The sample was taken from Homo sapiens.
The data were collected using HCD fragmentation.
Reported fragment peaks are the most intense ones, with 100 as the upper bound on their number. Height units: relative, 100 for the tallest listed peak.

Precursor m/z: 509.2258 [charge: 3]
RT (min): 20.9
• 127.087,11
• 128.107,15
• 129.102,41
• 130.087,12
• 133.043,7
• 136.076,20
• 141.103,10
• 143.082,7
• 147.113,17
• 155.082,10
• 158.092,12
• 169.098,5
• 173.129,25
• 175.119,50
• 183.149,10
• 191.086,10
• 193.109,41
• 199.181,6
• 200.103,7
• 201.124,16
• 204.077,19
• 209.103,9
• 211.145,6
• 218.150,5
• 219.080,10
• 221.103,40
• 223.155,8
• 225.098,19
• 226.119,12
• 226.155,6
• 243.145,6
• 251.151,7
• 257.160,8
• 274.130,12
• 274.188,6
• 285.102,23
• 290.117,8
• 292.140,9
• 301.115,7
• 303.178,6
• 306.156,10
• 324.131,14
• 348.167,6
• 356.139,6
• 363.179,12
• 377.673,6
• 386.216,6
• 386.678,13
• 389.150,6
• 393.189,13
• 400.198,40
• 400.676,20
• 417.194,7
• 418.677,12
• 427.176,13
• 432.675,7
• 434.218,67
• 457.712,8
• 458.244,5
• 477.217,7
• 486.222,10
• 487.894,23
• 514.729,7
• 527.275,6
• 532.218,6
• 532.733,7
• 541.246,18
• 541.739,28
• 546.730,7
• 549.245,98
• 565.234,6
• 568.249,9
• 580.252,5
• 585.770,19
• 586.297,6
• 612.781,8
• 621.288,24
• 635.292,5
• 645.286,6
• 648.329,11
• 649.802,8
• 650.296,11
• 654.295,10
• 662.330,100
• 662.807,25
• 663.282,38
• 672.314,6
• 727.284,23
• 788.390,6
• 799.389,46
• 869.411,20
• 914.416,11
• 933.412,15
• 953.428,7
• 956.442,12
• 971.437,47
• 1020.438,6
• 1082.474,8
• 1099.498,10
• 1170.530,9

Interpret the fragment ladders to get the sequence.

From precursor m/z 509.2258 and charge 3+, the neutral mass comes to 1524.656 Da.

y fragments, read from the C-terminus, starting with one water and one proton (19.018):
y1 175.119: +156.101 = R
y2 274.188: +99.069 = V
y3 434.218: +160.030 = C(+57.02)
y4 549.245: +115.027 = D
y5 662.330: +113.085 = L/I
y6 799.389: +137.059 = H
y7 914.416: +115.027 = D
y8 971.437: +57.021 = G
y9 1099.498: +128.061 = Q
y10 1170.530: +71.032 = A
Intact peptide (MH+) less the final y ion: 355.13 = an open gap

From a start of one proton (1.007), the b ions read from the N-terminal end:
b2 285.102: +284.095 = possibly H + M(+15.99) (order not shown)
b3 356.139: +71.037 = A
b4 427.176: +71.037 = A
b(n) 727.284: +300.108 = possibly H + Y, or N + W (order not shown)

Together the steps give [284.095]AAQGDHLDC[+57.0215]VR, with each open stretch written as its mass. Leu and Ile weigh the same, so both are written L.

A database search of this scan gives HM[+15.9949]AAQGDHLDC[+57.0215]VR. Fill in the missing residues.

- HM[+15.9949]: calculated 284.094, observed 284.095
Calculated mass 1524.656 Da; observed 1524.656 Da.

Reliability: 0.99
Assigned peaks: 175.12 y1 +R | 274.19 y2 +V | 434.22 y3 +C[+57.0215] | 549.25 y4 +D | 662.33 y5 +L | 799.39 y6 +H | 400.20 y6²⁺ | 914.42 y7 +D | 457.71 y7²⁺ | 971.44 y8 +G | 486.22 y8²⁺ | 1099.50 y9 +Q | 1170.53 y10 +A | 585.77 y10²⁺ | 621.29 y11²⁺ +A | 285.10 b2 +HM[+15.9949] | 356.14 b3 +A | 427.18 b4 +A | 727.28 b7 +QGD | 432.68 b8²⁺ +H | 546.73 b10²⁺ +LD | 158.09 y1-NH3 | 257.16 y2-NH3 | 417.19 y3-NH3 | 532.22 y4-NH3 | 953.43 y8-H2O | 477.22 y8-H2O²⁺ | 1082.47 y9-NH3 | 541.25 y9-H2O²⁺ | 541.74 y9-NH3²⁺ | 612.78 y11-NH3²⁺ | 221.10 b2-CH4SO | 292.14 b3-CH4SO | 363.18 b4-CH4SO | 663.28 b7-CH4SO | 487.89 precursor-CH4SO³⁺ | 143.08 int. AA | 191.09 int. M[+15.9949]A-CO | 200.10 int. AQ | 219.08 int. M[+15.9949]A | 223.16 int. HL-CO | 251.15 int. HL | 290.12 int. M[+15.9949]AA | 301.12 int. QGD | 389.15 int. LDC[+57.0215] | 133.04 immonium C(cam)